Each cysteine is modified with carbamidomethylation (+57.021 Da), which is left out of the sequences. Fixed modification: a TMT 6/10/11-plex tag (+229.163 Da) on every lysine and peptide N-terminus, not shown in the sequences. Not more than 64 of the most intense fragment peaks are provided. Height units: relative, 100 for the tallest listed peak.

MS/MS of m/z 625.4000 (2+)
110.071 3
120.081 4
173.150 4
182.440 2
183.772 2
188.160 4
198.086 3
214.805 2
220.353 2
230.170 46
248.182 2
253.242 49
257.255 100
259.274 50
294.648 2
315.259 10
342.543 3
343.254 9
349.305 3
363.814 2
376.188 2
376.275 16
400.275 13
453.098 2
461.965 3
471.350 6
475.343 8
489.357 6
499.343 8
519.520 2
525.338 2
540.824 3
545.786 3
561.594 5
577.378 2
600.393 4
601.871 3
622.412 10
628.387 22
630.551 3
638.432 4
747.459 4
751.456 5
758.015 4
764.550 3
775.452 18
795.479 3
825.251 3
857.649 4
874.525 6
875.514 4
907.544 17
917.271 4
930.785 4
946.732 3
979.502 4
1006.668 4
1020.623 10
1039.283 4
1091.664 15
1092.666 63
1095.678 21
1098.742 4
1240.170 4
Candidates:
1. LGVEFVK (99%)
Formula: C54[13C]8H102N10[15N]2O14
Calculated monoisotopic mass: 1248.7848 Da
Error: +0.6 ppm
Backbone bonds with an ion: 6 of 6
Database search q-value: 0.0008
From protein: Aldoketomutase (MGAL_10B070700, A0A8B6DVH0)
Measured neutral mass: 1248.785 Da
Assigned peaks: 120.081 (Imm-F); 230.170 (whole tag); 315.259 (a1); 343.254 (b1); 376.188 (internal VEF); 376.275 (y1); 400.275 (b2); 471.350 (a3); 475.343 (y2); 499.343 (b3); 600.393 (a4); 622.412 (y3); 628.387 (b4); 747.459 (a5); 751.456 (y4); 775.452 (b5); 874.525 (b6); 907.544 (y6)

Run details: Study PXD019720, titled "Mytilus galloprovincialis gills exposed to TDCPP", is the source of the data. Taxonomy: Mytilus galloprovincialis. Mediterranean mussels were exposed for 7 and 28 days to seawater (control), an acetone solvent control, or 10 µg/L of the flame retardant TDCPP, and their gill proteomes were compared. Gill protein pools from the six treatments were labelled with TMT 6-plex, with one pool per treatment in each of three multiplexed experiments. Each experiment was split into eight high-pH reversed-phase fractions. The sample: run type: fraction series; material: gills; mixed conditions: control, solvent control (acetone) and TDCPP 10 µg/L at 7 and 28 days; extract: high pH reversed-phase peptide fraction; fraction: fraction 6. The enzyme used for digestion was trypsin. Instrument | LTQ Orbitrap Elite.